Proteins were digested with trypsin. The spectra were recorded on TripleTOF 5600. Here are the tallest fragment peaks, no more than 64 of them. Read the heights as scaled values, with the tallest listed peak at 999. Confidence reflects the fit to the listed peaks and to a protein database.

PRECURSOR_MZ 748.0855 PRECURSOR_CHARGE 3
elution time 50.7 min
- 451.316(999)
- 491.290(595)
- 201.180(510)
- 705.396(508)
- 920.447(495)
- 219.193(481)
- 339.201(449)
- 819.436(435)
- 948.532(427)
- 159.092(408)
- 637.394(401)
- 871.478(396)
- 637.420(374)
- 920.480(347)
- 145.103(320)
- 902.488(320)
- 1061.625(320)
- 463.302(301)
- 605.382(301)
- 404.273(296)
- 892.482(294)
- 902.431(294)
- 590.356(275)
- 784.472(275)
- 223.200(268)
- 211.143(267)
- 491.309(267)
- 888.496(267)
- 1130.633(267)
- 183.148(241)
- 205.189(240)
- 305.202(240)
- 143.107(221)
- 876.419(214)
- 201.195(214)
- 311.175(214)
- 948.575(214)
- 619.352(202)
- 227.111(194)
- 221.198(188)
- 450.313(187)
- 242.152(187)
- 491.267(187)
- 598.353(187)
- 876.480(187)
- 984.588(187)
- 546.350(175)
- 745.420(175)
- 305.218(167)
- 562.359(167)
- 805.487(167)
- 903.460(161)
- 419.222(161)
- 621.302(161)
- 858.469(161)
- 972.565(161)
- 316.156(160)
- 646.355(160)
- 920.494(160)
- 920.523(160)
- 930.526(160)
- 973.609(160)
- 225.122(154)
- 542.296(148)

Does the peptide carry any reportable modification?
Affirmative: an iTRAQ 8-plex tag on the N-terminus and an iTRAQ 8-plex tag on K13.

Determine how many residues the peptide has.
It contains 13 residues.

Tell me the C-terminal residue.
K = lysine.

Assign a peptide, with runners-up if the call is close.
{"(+304.21)-WVDNTPLQLSFWK(+304.21)": "very high"}

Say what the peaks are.
imm. W: 159.092
int. PLQ: 339.201
y1: 451.316
a1: 463.302
b1: 491.290
a2: 562.359
b2: 590.356
y2: 637.394
b3: 705.396
y3: 784.472
b4: 819.436
y12²⁺: 876.480
a5: 892.482
b5-NH3: 903.460
b5: 920.480
y5: 984.588
b7: 1130.633

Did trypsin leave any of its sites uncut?
No missed sites.

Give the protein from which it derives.
C-type lectin domain-containing protein (CD209, A0ABI8AMT9), residues 209 to 221 (shared; other genes: 1).

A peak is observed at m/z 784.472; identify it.
The signal at m/z 784.472 corresponds to y3, namely the last 3 residues (FWK), charge 1+.